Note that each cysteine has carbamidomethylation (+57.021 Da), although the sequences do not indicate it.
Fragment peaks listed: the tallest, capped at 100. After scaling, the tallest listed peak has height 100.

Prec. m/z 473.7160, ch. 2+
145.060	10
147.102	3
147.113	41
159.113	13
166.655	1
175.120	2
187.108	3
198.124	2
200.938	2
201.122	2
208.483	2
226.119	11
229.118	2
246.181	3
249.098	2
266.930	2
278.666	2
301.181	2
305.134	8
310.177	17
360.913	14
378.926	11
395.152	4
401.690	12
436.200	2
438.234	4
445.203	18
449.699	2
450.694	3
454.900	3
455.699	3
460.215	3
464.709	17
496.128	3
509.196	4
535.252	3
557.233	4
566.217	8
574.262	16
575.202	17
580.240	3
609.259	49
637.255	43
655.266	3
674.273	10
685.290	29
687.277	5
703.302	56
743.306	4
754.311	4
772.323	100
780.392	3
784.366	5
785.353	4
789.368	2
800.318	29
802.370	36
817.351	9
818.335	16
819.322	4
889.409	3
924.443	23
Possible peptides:
* GSVENGAYK, carrying a sodium ion in place of a proton (+21.982 Da) at an undetermined site	probable
Ion assignments: 145.060 [b(2)] | 147.113 [y(1)] | 159.113 [int(SV-CO)] | 187.108 [int(SV)] | 226.119 [b(3)-H2O] | 310.177 [y(2)] | 395.152 [b(4)] | 401.690 [y(7)++] | 436.200 [y(8)-H2O++] | 438.234 [y(4)] | 445.203 [y(8)++] | 464.709 [parent-H2O++] | 509.196 [b(5)] | 535.252 [y(5)-NH3] | 566.217 [b(6)] | 609.259 [a(7)] | 637.255 [b(7)] | 685.290 [y(6)-H2O] | 703.302 [y(6)] | 772.323 [a(8)] | 784.366 [y(7)-H2O] | 800.318 [b(8)] | 802.370 [y(7)] | 889.409 [y(8)]

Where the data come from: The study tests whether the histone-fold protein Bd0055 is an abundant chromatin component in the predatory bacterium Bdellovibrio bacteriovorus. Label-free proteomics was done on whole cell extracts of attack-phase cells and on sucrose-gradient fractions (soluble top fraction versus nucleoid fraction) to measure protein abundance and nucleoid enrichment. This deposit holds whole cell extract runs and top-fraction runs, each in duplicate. The sample: organism: Bdellovibrio bacteriovorus; material: cells; extract: whole cell extract; method: Q Exactive, HCD, 120 min gradient. Proteins were subjected to digestion with trypsin. Fragmentation mode: HCD.